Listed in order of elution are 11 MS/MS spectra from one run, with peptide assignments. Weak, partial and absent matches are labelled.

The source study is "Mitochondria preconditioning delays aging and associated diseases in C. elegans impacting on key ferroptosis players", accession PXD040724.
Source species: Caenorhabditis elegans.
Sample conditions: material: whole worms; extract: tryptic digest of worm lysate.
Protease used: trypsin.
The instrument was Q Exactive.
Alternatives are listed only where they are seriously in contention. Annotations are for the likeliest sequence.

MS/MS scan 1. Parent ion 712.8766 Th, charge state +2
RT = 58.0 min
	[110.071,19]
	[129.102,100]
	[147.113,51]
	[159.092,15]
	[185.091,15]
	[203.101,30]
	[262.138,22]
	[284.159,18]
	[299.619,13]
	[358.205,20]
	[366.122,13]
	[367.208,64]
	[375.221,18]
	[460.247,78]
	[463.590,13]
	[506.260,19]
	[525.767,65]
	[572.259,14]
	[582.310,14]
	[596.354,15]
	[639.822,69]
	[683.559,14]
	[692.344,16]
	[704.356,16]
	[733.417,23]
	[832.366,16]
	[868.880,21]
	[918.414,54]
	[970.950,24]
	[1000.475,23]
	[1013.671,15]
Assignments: [(147.113, "y1+"), (262.138, "y2+"), (375.221, "y3+"), (506.260, "y4+"), (692.344, "y5+"), (596.354, "b6+"), (733.417, "b7+"), (367.208, "b7++"), (460.247, "b8++"), (525.767, "b9++"), (582.310, "b10++"), (639.822, "b11++"), (129.102, "y1-H2O+"), (358.205, "b7-H2O++"), (704.356, "precursor-NH3++"), (185.091, "PS internal"), (110.071, "imm H"), (159.092, "imm W")]
Likeliest peptide: RLAAPSHWMLDK
Estimated probability: 99%
Formula: C64H101N19O16S | Matched intensity: 70% | Backbone bonds with an ion: 6 of 11 | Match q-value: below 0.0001 | Protein's organism: Caenorhabditis elegans | Neutral mass: 1423.739 Da

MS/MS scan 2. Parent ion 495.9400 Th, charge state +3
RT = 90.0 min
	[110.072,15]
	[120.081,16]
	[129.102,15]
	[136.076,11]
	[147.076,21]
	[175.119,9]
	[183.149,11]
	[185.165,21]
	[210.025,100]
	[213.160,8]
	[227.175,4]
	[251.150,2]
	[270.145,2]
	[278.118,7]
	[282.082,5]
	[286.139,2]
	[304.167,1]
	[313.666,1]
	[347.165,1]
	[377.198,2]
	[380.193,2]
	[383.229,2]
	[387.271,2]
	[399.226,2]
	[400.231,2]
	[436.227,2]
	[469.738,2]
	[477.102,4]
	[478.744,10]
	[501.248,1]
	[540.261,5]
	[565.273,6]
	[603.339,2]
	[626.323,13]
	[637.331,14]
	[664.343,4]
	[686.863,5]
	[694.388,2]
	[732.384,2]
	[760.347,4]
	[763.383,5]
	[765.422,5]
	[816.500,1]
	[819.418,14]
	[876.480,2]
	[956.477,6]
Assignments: [(175.119, "y1+"), (387.271, "y3+"), (603.339, "y5+"), (732.384, "y6+"), (819.418, "y7+"), (956.477, "y8+"), (478.744, "y8++"), (637.331, "y11++"), (686.863, "y12++"), (213.160, "b2+"), (469.738, "y8-H2O++"), (185.165, "a2+"), (304.167, "VGF internal"), (110.072, "imm H"), (120.081, "imm F")]
Likeliest peptide: IVGFLHSETDLVR
Estimated probability: 99%
Formula: C67H108N18O20 | Matched intensity: 34% | Backbone bonds with an ion: 8 of 12 | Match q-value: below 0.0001 | Protein's organism: Caenorhabditis elegans | Neutral mass: 1484.798 Da

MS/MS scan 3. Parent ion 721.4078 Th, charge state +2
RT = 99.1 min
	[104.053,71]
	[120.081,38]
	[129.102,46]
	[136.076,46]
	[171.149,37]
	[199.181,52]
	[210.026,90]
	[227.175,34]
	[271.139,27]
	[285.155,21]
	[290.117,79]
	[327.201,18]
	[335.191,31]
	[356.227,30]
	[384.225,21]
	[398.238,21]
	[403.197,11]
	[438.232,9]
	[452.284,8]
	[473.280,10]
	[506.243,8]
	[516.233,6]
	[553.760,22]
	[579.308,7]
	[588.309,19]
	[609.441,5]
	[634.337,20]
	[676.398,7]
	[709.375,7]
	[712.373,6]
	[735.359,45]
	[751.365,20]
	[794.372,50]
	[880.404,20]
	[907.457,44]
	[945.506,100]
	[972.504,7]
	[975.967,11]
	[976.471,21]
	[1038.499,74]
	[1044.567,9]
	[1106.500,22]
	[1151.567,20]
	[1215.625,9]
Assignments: [(438.232, "y4+"), (735.359, "y7+"), (945.506, "y9+"), (1044.567, "y10+"), (1215.625, "y12+"), (227.175, "b2+"), (398.238, "b4+"), (129.102, "y1-H2O+"), (199.181, "a2+"), (271.139, "GNV internal"), (285.155, "IGN internal"), (384.225, "IGNV internal"), (579.308, "PLPAEA internal"), (136.076, "imm Y")]
Likeliest peptide: IIGNVPLPAEAYGK
Estimated probability: 90%
Formula: C67H108N16O19 | Matched intensity: 35% | Backbone bonds with an ion: 5 of 13 | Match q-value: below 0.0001 | Protein's organism: Caenorhabditis elegans | Neutral mass: 1440.801 Da
Likely co-fragmented peptide: TGMIMLC(+57.02)GEITSK [z=2] - b3+ 290.117, y3+ 335.191, b4+ 403.197, y6+ 634.337, y7+ 794.372, b10+ 1106.500, y10+ 1151.567

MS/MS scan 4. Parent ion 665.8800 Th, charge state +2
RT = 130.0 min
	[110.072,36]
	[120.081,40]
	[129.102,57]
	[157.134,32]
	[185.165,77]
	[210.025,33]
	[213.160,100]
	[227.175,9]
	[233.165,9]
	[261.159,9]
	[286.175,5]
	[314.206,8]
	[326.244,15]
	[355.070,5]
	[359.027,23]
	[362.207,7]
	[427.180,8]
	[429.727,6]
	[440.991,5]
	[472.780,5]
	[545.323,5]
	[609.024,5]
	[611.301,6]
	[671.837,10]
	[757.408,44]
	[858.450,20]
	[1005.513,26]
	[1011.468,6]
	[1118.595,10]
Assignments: [(545.323, "y5+"), (757.408, "y7+"), (858.450, "y8+"), (429.727, "y8++"), (1005.513, "y9+"), (1118.595, "y10+"), (213.160, "b2+"), (326.244, "b3+"), (129.102, "y1-H2O+"), (314.206, "y3-NH3+"), (185.165, "a2+"), (227.175, "LL internal"), (233.165, "LF-CO internal"), (261.159, "LF internal"), (362.207, "LFT internal"), (427.180, "PDVD internal"), (611.301, "PDVDIA internal"), (120.081, "imm F")]
Likeliest peptide: VLLFTPDVDIAK
Estimated probability: 90%
Formula: C63H103N13O18 | Matched intensity: 73% | Backbone bonds with an ion: 5 of 11 | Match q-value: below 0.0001 | Protein's organism: Caenorhabditis elegans | Neutral mass: 1329.745 Da

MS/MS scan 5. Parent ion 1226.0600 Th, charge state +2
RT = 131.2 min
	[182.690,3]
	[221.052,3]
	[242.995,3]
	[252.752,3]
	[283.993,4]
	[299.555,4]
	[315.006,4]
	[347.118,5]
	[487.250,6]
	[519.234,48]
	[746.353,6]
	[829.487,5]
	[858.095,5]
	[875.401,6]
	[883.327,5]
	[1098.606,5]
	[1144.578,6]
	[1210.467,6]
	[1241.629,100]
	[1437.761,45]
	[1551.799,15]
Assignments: [(519.234, "y4+"), (746.353, "y6+"), (875.401, "y7+"), (1144.578, "y10+"), (1241.629, "y11+"), (1437.761, "y13+"), (1551.799, "y14+"), (347.118, "b2+"), (1210.467, "b10+")]
Likeliest peptide: C(+57.02)WSSDTYNPVPGVIENIPSC(+57.02)R
Estimated probability: 90%
Formula: C105H159N29O35S2 | Matched intensity: 82% | Backbone bonds with an ion: 8 of 20 | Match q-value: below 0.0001 | Protein's organism: Caenorhabditis elegans | Neutral mass: 2450.105 Da

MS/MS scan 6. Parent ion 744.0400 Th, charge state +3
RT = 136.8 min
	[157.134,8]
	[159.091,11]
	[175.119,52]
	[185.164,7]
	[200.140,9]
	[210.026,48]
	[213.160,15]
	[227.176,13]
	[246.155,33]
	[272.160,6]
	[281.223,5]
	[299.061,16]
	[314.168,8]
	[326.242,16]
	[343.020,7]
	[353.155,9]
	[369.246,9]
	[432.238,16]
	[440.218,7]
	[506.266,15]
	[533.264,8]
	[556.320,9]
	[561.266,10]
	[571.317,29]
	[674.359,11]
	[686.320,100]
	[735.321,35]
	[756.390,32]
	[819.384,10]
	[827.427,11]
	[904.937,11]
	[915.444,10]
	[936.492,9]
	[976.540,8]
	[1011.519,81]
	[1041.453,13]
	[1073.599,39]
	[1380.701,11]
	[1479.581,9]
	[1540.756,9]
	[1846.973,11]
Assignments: [(175.119, "y1+"), (246.155, "y2+"), (571.317, "y5+"), (756.390, "y7+"), (827.427, "y8+"), (1011.519, "y10+"), (506.266, "y10++"), (1540.756, "y15+")]
Likeliest peptide: LGC(+57.02)FLVTEDALPSAGQPLDAR
Estimated probability: 90%
Formula: C97H156N26O32S | Matched intensity: 34% | Backbone bonds with an ion: 7 of 20 | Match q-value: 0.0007 | Protein's organism: Caenorhabditis elegans | Neutral mass: 2229.098 Da

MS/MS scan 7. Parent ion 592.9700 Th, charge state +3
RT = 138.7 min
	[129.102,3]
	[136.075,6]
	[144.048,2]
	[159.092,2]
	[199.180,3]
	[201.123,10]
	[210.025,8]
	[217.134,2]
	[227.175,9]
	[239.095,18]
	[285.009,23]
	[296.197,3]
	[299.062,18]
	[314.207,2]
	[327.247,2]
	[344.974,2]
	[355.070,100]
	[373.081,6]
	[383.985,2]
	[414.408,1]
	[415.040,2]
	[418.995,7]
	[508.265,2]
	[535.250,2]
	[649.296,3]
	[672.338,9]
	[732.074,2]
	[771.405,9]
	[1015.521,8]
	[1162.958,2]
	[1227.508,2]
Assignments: [(672.338, "y6+"), (771.405, "y7+"), (1015.521, "y9+"), (508.265, "y9++"), (535.250, "b5+"), (649.296, "b6+"), (129.102, "y1-H2O+"), (136.075, "imm Y")]
Likeliest peptide: LNSGYNIPFVGFGTYK
Estimated probability: 90%
Formula: C85H121N19O23 | Matched intensity: 16% | Backbone bonds with an ion: 5 of 15 | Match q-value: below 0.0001 | Protein's organism: Caenorhabditis elegans | Neutral mass: 1775.888 Da

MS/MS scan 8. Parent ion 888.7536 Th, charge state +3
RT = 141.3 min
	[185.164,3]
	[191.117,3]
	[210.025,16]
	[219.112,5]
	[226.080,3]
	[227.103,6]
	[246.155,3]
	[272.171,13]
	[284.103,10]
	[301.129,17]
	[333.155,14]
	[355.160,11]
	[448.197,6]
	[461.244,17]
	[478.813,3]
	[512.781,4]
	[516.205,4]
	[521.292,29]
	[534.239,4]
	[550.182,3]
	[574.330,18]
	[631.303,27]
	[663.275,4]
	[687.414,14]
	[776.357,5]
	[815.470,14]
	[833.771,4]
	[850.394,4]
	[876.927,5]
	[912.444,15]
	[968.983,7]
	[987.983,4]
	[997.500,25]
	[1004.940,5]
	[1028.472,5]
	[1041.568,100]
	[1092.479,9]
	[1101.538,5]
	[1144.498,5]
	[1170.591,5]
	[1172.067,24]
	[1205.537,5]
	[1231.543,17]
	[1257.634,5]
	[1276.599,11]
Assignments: [(246.155, "y2+"), (461.244, "y4+"), (574.330, "y5+"), (687.414, "y6+"), (815.470, "y7+"), (1041.568, "y9+"), (521.292, "y9++"), (1257.634, "y11+"), (219.112, "b2+"), (333.155, "b3+"), (512.781, "y9-NH3++"), (534.239, "b5-NH3+"), (663.275, "b6-NH3+"), (776.357, "b7-NH3+"), (191.117, "a2+"), (227.103, "EP internal"), (355.160, "PEQ internal")]
Likeliest peptide: FANFAEIENEAGNSEPEQLLNTAR
Estimated probability: 90%
Formula: C114H174N32O42 | Matched intensity: 50% | Backbone bonds with an ion: 9 of 23 | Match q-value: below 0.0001 | Protein's organism: Caenorhabditis elegans | Neutral mass: 2663.239 Da

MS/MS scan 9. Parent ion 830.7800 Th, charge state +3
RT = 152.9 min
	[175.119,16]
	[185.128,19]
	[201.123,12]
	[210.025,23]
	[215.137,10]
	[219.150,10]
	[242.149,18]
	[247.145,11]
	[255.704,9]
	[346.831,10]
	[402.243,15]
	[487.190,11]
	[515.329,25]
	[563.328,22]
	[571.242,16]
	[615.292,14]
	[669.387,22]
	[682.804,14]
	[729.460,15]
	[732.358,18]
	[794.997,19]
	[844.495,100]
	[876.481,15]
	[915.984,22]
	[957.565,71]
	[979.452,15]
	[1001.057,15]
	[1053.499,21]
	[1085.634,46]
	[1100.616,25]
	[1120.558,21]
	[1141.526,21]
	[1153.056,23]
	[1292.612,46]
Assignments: [(175.119, "y1+"), (402.243, "y3+"), (515.329, "y4+"), (729.460, "y6+"), (844.495, "y7+"), (957.565, "y8+"), (1085.634, "y9+"), (1292.612, "b11+"), (215.137, "TI internal"), (242.149, "IQ internal")]
Likeliest peptide: STIPHYYLTSEIQLDTLLQVR
Estimated probability: 90%
Formula: C113H180N28O35 | Matched intensity: 47% | Backbone bonds with an ion: 8 of 20 | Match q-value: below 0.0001 | Protein's organism: Caenorhabditis elegans | Neutral mass: 2489.318 Da

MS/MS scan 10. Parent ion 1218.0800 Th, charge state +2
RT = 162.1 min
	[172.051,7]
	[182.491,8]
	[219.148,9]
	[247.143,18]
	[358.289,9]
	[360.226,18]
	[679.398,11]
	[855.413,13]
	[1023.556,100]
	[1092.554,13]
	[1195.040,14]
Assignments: [(1023.556, "y8+"), (247.143, "b2+"), (360.226, "b3+"), (219.148, "a2+")]
Likeliest peptide: VFIMENC(+57.02)EELM(+15.99)PEYLNFIK
Estimated probability: 40%
Close rivals: VFIM(+15.99)ENC(+57.02)EELMPEYLNFIK, 20%
These differ only in where the modification sits.
Neutral mass: 2434.145 Da

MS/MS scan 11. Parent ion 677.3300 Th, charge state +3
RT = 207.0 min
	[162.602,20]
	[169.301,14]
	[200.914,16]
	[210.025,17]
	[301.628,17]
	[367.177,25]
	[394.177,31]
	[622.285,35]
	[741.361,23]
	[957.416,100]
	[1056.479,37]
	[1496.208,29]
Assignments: [(394.177, "y3+"), (622.285, "y5+"), (957.416, "y8+"), (1056.479, "y9+")]
Likeliest peptide: FSIGDVNQLVGMFIDSC(+57.02)K
Estimated probability: 60%
Neutral mass: 2028.968 Da